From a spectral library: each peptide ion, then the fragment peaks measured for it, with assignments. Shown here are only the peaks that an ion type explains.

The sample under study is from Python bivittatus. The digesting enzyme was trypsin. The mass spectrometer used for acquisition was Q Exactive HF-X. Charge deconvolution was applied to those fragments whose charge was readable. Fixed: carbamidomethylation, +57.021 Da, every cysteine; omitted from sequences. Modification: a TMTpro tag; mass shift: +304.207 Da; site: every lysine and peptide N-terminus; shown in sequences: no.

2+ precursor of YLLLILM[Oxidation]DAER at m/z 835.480
136.076 74 imm(Y)
158.092 67 y1-NH3
175.119 460 y1
305.214 215 whole tag
375.199 792 y3
440.282 142 a1
468.277 418 b1
490.226 65 y4
553.367 55 a2
573.260 64 y5-CH4SO
581.363 254 b2
686.346 74 y6-CH4SO
694.446 365 b3
750.345 48 y6
799.430 113 y7-CH4SO
807.530 607 b4
826.472 60 parent-H2O++
892.617 109 a5
912.513 202 y8-CH4SO
920.614 347 b5
1025.595 176 y9-CH4SO
1033.697 84 b6
1089.594 50 y9
1138.681 325 y10-CH4SO
1231.757 63 b8-CH4SO
1669.951 999 parent
Probability correct: 99%

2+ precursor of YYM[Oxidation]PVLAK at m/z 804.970
136.076 80 imm(Y)
305.215 572 whole tag
440.284 452 a1
451.321 916 y1
468.279 996 b1
522.358 515 y2
603.347 380 a2
631.343 590 b2
635.443 402 y3
714.380 450 b3-CH4SO
778.378 322 b3
831.564 683 y5
910.502 292 b5-CH4SO
914.602 224 y6-CH4SO
974.500 118 b5
1023.586 182 b6-CH4SO
1077.665 199 y7-CH4SO
1087.583 85 b6
1094.622 141 b7-CH4SO
1141.664 98 y7
1158.619 109 b7
1608.936 999 parent
Probability correct: 99%

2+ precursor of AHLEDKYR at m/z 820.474
175.119 40 y1
305.214 22 whole tag
348.256 20 a1
376.252 59 b1
513.311 31 b2
626.394 16 b3
753.459 13 y3-NH3
755.437 17 b4
770.484 119 y3
811.469 12 parent-H2O++
870.464 51 b5
885.511 33 y4
1014.554 22 y5
1127.638 30 y6
1264.697 77 y7
1639.938 999 parent
Probability correct: 99%

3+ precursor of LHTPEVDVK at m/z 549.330
110.072 557 imm(H)
171.113 32 internal TP-CO
199.108 408 internal TP
227.103 624 internal PE
239.114 55 internal HT
305.214 303 whole tag
310.140 25 internal TPE-H2O
326.171 130 internal PEV
328.150 49 internal TPE
390.304 252 a1
418.299 999 b1
441.198 246 internal PEVD
451.320 878 y1
527.363 329 a2
555.357 930 b2
628.410 183 a3
638.394 181 b3-H2O
656.405 530 b3
665.415 586 y3
735.447 150 b4-H2O
753.456 35 b4
764.484 342 y4
854.506 54 a5
864.490 242 b5-H2O
875.517 59 y5-H2O
882.499 141 b5
893.528 133 y5
963.556 30 b6-H2O
990.579 200 y6
1078.585 184 b7-H2O
1096.596 99 b7
1210.673 34 y8-H2O
Probability correct: 99%